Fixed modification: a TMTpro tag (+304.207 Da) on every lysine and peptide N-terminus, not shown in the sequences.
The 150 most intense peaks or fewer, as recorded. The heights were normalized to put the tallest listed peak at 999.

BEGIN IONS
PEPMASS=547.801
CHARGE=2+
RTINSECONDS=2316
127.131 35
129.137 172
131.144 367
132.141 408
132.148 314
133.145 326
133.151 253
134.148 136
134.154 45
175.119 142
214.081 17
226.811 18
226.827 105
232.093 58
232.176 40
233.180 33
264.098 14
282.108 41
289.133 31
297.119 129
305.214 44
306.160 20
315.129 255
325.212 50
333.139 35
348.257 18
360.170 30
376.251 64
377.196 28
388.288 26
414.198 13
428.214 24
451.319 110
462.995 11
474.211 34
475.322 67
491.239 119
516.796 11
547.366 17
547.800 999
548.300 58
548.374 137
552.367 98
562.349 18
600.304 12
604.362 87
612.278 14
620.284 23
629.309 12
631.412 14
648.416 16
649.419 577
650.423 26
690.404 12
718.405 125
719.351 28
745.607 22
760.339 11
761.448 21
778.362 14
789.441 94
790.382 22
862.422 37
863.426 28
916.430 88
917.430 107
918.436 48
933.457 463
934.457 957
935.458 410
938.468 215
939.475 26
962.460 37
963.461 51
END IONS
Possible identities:
1) AVQ(deam)NAMR (0.99)
Chemical formula: C39[13C]7H80N12[15N]2O14S
Monoisotopic mass: 1093.5875 Da
Explained intensity: 48%
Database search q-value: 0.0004
Residues the ladder does not order: none
What each peak is:
* 547.80 = parent 2+
* 132.14 = reporter
* 131.14 = reporter
* 133.15 = reporter
* 132.15 = reporter
* 133.15 = reporter
* 129.14 = reporter
* 175.12 = y1
* 134.15 = reporter
* 718.41 = b4
* 491.24 = y4
* 789.44 = b5
* 604.36 = b3
* 475.32 = b2
* 376.25 = b1
* 548.30 = parent 2+ iso1
* 134.15 = reporter
* 305.21 = cleaved tag
* 127.13 = reporter
* 474.21 = y4-NH3
* 289.13 = y2-NH3
* 360.17 = y3-NH3
* 719.35 = y6
* 377.20 = y3
* 620.28 = y5
* 761.45 = a5
* 306.16 = y2
* 348.26 = a1

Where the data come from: Proteins were proteolysed with trypsin. Tandem mass spectra were obtained on Orbitrap Fusion Lumos.